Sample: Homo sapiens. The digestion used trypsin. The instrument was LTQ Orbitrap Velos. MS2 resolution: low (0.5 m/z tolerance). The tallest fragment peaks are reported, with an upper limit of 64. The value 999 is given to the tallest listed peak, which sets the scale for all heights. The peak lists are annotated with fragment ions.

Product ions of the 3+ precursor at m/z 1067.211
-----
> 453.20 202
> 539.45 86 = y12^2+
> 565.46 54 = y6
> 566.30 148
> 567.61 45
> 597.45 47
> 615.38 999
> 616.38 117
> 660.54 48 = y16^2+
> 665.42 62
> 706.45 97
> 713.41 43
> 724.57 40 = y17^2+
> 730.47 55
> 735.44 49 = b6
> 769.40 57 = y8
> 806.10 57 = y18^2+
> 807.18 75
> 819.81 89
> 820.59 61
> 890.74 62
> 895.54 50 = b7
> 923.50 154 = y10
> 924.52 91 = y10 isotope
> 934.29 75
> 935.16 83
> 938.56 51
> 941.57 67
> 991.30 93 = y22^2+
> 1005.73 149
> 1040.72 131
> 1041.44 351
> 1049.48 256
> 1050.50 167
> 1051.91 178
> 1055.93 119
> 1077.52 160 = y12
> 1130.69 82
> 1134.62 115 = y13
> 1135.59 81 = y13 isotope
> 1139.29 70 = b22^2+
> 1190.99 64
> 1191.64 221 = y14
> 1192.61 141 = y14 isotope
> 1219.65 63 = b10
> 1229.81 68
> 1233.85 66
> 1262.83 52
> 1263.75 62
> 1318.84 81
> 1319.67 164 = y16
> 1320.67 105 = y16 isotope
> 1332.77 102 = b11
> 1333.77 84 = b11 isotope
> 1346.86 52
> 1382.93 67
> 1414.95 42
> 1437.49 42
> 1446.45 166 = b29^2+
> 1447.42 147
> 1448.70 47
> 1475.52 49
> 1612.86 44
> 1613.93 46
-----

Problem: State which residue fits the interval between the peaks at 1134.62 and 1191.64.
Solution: The residue mass of glycine (G) is 57.02, which matches the gap of 57.02.

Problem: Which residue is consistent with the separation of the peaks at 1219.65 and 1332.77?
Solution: Gap 113.12: leucine or isoleucine (L/I), residue mass 113.08.

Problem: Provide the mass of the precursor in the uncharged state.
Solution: Neutral mass: 3198.611 Da; formula: (m/z − 1.00728) × 3.

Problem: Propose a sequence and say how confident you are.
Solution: K[Label:13C(6)15N(2)]ELEQVC[Carbamidomethyl]NPIISGLYQGAGGPGPGGFGAQGPK[Label:13C(6)15N(2)]
Match confidence: confident